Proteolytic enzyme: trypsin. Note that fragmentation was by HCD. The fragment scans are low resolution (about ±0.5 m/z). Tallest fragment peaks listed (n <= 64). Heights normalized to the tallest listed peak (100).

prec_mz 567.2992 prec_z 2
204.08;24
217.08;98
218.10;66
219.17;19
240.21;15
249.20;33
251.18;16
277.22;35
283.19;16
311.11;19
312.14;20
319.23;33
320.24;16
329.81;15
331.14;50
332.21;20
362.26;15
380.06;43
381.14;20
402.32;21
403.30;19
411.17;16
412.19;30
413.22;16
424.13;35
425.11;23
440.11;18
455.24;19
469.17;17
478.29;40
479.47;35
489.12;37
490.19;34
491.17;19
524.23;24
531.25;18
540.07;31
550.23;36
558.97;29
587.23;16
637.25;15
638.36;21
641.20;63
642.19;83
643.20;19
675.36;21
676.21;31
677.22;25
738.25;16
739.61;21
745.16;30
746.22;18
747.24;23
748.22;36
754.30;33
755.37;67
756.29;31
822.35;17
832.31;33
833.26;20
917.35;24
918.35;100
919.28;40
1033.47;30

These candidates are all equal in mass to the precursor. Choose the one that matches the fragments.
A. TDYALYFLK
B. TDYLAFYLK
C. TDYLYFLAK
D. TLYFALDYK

C fits best. Matched b and y ion counts: 4 for A, 5 for B, 8 for C and 3 for D.

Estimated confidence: 0.99
Assignments:
b2: 217.08
y5: 641.20
y3: 331.14
b3: 380.06
y4: 478.29
y6: 754.30
y7: 917.35
b5-H2O: 638.36